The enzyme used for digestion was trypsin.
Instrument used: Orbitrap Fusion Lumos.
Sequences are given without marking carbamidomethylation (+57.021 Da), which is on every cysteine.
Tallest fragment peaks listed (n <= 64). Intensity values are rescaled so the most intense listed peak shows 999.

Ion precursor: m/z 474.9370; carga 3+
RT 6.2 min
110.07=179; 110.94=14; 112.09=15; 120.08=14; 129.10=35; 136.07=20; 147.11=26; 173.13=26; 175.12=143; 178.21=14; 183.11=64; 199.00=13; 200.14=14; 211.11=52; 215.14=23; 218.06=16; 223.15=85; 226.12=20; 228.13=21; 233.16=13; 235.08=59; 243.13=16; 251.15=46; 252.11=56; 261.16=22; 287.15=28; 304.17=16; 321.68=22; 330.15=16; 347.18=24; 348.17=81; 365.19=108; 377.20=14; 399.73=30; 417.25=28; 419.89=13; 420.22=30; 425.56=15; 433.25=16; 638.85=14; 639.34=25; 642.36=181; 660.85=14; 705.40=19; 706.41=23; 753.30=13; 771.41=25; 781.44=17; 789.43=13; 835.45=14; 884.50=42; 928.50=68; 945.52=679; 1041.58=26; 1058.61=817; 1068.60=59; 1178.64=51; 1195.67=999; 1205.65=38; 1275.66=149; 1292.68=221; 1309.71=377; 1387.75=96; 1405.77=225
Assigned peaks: immonium H 110.07; immonium R-NH3 112.09; immonium F 120.08; y1 175.12; a2 200.14; b2-NH3 211.11; int. IE-CO 215.14; int. HI-CO 223.15; int. PQ 226.12; b2 228.13; int. IE 243.13; int. HI 251.15; int. NH 252.11; b5-H2O++ 304.17; y5++ 321.68; b3-H2O 347.18; b3-NH3 348.17; b3 365.19; y6++ 399.73; y5 642.36; y7-NH3 928.50; y7 945.52; y8-NH3 1041.58; y8 1058.61; y9-NH3 1178.64; y9 1195.67; y10-NH3 1292.68; y10 1309.71
ID: LNHIFRPQIER, near certain, 99%
Theoretical neutral mass: 1421.7892 Da
Share of listed intensity explained: 78%
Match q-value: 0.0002
Residues the ladder does not order: P7-E10